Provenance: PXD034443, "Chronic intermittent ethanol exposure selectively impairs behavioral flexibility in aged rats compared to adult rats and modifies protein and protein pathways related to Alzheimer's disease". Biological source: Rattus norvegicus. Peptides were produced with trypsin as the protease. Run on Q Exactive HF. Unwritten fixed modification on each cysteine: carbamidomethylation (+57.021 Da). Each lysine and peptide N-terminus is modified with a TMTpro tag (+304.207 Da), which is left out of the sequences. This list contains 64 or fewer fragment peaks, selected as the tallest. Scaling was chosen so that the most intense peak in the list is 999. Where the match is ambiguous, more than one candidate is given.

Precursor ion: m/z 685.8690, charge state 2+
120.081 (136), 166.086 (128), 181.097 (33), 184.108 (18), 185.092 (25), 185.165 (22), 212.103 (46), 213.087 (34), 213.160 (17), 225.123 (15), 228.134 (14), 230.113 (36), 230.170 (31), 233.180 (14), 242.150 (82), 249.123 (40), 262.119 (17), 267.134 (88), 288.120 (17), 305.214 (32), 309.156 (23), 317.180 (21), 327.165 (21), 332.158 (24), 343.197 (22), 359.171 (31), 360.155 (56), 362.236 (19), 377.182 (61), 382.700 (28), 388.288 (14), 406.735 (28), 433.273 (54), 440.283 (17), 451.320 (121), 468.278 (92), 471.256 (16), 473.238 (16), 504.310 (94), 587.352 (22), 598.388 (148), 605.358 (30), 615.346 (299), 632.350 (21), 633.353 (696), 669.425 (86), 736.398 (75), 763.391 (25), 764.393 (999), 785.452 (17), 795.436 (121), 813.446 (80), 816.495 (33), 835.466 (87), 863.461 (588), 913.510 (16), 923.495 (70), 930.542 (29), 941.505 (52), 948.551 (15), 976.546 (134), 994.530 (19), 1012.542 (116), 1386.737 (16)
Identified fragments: imm F at 120.081 | y1 at 166.086 | int VL-CO at 185.165 | int QT-H2O at 212.103 | int VL at 213.160 | int QT at 230.113 | int LQ at 242.150 | y2-H2O at 249.123 | y2 at 267.134 | tag ion at 305.214 | int LQT at 343.197 | b1 at 362.236 | y3-H2O at 377.182 | b2 at 433.273 | b3 at 504.310 | a4 at 605.358 | b4-H2O at 615.346 | b4 at 633.353 | a5 at 736.398 | b5 at 764.393 | a6 at 835.466 | b6 at 863.461 | a7 at 948.551 | b7 at 976.546
Assignment: GAAEMVLQTF
P(correct): 99%
Modifications: only the fixed ones | Molecular formula: C55[13C]7H100N12[15N]2O18S | Calculated monoisotopic mass: 1369.7236 Da | Precursor error: -0.1 ppm | Explained intensity: 70% | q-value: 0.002 | Source protein: Ryanodine receptor 2 (Ryr2, B0LPN4) | Location: 3723-3732 | Peptide ends: one end was not made by the enzyme | Residues the ladder does not order: none